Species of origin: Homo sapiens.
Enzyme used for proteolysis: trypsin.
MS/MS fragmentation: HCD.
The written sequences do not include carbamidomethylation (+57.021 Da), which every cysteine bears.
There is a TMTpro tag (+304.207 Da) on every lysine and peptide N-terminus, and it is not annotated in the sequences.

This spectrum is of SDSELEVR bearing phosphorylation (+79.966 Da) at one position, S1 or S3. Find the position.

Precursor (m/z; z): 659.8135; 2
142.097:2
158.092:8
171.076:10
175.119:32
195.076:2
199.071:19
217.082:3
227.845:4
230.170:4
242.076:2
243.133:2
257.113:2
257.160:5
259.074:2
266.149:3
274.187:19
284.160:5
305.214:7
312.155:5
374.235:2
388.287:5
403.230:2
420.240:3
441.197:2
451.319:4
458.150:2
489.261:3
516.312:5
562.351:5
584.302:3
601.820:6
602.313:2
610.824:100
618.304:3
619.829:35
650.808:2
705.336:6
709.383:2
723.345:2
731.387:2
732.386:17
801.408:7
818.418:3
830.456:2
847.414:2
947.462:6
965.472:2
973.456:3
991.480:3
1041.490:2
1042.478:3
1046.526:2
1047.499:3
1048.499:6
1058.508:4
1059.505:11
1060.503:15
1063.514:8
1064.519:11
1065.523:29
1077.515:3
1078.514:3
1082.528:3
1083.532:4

Site assignment: S1 (S[Phospho]DSELEVR). The modification must be on S1, not on S3, to fit y6 at 732.386 and y7 at 847.414.

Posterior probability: 99%
Fragment assignments: 158.092 -> y1-NH3, 175.119 -> y1, 199.071 -> int SE-H2O, 217.082 -> int SE, 243.133 -> int EL, 257.160 -> y2-NH3, 274.187 -> y2, 305.214 -> cleaved tag, 403.230 -> y3, 489.261 -> b2-H3PO4, 516.312 -> y4, 610.824 -> precursor-H3PO4^2+, 650.808 -> precursor-H2O^2+, 705.336 -> b4-H3PO4, 732.386 -> y6, 818.418 -> b5-H3PO4, 847.414 -> y7, 947.462 -> b6-H3PO4, 1046.526 -> b7-H3PO4